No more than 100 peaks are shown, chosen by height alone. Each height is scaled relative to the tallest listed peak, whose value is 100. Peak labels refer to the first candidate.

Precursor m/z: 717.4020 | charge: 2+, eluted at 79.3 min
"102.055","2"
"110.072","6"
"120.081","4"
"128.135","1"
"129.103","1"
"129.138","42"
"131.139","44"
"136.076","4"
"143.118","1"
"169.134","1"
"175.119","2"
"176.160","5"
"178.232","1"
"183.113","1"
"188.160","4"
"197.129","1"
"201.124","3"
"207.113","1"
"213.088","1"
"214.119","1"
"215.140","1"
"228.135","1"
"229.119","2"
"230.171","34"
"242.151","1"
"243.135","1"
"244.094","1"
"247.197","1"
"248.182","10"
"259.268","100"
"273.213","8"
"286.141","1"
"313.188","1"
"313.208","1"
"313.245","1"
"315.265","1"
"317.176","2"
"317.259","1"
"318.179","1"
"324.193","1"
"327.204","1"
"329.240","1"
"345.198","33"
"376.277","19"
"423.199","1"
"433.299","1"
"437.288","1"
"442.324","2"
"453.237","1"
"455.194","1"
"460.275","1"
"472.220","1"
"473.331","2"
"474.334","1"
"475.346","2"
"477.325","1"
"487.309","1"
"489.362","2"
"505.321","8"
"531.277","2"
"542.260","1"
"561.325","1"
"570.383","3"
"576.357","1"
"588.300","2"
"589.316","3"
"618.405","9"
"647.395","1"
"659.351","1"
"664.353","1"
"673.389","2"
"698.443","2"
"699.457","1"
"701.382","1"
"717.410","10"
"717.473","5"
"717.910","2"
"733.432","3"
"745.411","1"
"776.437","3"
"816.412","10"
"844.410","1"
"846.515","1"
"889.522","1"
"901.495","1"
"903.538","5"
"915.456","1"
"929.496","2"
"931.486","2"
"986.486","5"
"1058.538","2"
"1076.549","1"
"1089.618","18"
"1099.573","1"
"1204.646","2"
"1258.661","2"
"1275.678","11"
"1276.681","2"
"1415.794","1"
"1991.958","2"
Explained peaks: 131.139 reporter ion | 129.138 reporter ion | 230.171 whole tag | 345.198 b1 | 376.277 y1 | 1089.618 y7 | 816.412 b5 | 717.410 precursor 2+ | 618.405 y3 | 505.321 y2 | 903.538 y6 | 733.432 y4 | 531.277 b2 | 588.300 b3 | 929.496 b6 | 717.910 precursor 2+ M+1 | 1058.538 b7 | 102.055 imm(E) | 673.389 a4 | 846.515 y5 | 701.382 b4 | 472.220 int(WGLD) | 487.309 y2-H2O | 286.141 int(GLD) | 901.495 a6 | 128.135 reporter ion
Proposed sequence: (tmt)-N(deam)WGLDIEK(tmt) (prob. 99%)
Mods: a TMT 6/10/11-plex tag on the N-terminus, deamidation on N1 and a TMT 6/10/11-plex tag on K8
Calculated mass: 1432.7968 Da
Precursor error: -5.1 ppm
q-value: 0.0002
Order not shown by the fragments: none

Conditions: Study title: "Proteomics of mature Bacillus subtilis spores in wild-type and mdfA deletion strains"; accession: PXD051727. Sample source (organism): Bacillus subtilis PY79. The sample: strain: PY79; material: mature spores; extract: high pH reversed-phase peptide fraction; fraction: 3. Digestion enzyme: trypsin. MS used: Orbitrap Fusion.